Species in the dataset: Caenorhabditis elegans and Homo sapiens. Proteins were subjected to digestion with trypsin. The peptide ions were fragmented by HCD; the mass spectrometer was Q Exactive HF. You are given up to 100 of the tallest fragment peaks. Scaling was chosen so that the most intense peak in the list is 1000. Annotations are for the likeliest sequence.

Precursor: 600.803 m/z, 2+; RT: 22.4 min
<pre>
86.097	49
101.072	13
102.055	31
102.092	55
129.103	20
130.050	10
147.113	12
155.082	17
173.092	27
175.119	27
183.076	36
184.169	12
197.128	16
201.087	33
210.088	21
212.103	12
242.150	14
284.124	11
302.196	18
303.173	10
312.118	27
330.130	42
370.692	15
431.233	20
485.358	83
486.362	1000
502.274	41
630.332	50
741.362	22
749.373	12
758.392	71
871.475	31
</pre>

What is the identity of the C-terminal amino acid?
Arginine (R)

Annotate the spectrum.
175.119  y1 +R
431.233  y3 +QQ
502.274  y4 +A
630.332  y5 +Q
758.392  y6 +Q
871.475  y7 +I
201.087  b2 +EA
330.130  b3 +E
741.362  y6-NH3
183.076  b2-H2O
312.118  b3-H2O
102.055  a1
173.092  a2
86.097  L/I immonium
101.072  Q immonium

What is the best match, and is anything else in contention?
EAEIQQAQQR - 0.99

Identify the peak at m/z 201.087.
The peak at m/z 201.087 is the ion b2, which here means the first 2 residues (EA), charge 1+.

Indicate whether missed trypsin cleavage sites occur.
Missed cleavages: none.

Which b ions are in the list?
b2 and b3.